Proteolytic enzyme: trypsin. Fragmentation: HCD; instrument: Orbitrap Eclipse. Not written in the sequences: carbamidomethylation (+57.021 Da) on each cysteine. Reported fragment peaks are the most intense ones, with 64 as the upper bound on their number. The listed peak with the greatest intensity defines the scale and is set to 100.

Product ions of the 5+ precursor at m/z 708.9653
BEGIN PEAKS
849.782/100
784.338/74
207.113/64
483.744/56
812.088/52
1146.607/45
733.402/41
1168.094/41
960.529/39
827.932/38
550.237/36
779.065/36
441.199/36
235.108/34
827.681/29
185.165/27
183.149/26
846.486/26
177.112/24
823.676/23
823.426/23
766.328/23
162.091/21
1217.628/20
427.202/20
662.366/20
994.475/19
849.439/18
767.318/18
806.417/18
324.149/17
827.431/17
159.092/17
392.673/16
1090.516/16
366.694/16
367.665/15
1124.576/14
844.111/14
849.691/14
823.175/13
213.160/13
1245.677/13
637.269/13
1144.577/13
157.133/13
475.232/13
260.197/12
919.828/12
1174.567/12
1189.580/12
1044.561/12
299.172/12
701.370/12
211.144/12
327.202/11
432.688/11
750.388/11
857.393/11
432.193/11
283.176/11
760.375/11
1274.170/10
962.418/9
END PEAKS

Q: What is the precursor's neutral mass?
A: From (m/z − 1.00728) × 5 we get 3539.790 Da.

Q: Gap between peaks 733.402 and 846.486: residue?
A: The separation is 113.084, consistent with leucine or isoleucine (L/I) at residue mass 113.084.

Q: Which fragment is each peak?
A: 260.197 y2 +LK; 662.366 y5 +NCK; 733.402 y6 +A; 846.486 y7 +L; 960.529 y8 +N; 1146.607 y9 +W; 1245.677 y10 +V; 1044.561 y17 2+; 1124.576 y18 2+ +C; 1168.094 y19 2+ +S; 779.065 y19 3+; 1217.628 y20 2+ +V; 812.088 y20 3+; 1274.170 y21 2+ +I; 849.782 y21 3+; 919.828 y23 3+ +PI; 235.108 b2 +FS; 784.338 b7; 392.673 b7 2+; 441.199 b8 2+ +P; 994.475 b9 +I; 766.328 b7-H2O; 767.318 b7-NH3; 432.193 b8-H2O 2+; 432.688 b8-NH3 2+; 207.113 a2; 183.149 internal PI-CO; 185.165 internal IV-CO; 211.144 internal PI; 213.160 internal IV; 299.172 internal NLA; 550.237 internal PNHSN; 159.092 imm W

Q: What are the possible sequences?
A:
  FSPNHSNPIIVSCGWDRTVKVWNLANCKLK, 0.99

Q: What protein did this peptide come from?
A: Small ribosomal subunit protein RACK1 (Rack1, O18640), residues 157 to 186.

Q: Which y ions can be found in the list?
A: y2, y5, y6, y7, y8, y9, y10, y17, y18, y19, y20, y21 and y23.

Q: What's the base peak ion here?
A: The signal at m/z 849.782 corresponds to y21 3+, namely the last 21 residues (IVSCGWDRTVKVWNLANCKLK), charge 3+.